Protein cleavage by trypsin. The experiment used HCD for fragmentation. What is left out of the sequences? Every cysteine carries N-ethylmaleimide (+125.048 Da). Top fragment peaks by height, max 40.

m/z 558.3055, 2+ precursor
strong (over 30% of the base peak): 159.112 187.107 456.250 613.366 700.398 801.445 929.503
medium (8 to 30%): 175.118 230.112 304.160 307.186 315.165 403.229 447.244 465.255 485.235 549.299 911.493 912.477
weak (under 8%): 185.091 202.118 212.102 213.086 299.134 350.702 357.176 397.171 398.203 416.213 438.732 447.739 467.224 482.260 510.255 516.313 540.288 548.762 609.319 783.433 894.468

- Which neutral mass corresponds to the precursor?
  Multiplying (m/z − 1.00728) by 2 gives a neutral mass of 1114.596 Da.

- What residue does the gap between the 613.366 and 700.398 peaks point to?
  With a residue mass of 87.032, serine (S) matches the gap of 87.032.

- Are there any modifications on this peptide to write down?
  The answer is no.

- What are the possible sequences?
  1. SVQTSPLVER [0.99]

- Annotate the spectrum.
  175.118 (y1), 304.160 (y2), 403.229 (y3), 516.313 (y4), 613.366 (y5), 307.186 (y5++), 700.398 (y6), 350.702 (y6++), 801.445 (y7), 929.503 (y8), 465.255 (y8++), 187.107 (b2), 315.165 (b3), 416.213 (b4), 783.433 (y7-H2O), 911.493 (y8-H2O), 912.477 (y8-NH3), 456.250 (y8-H2O++), 398.203 (b4-H2O), 485.235 (b5-H2O), 159.112 (a2), 549.299 (precursor-H2O++), 185.091 (SP internal), 202.118 (QT-CO internal), 212.102 (QT-H2O internal), 230.112 (QT internal)

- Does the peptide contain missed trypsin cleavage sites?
  No missed sites.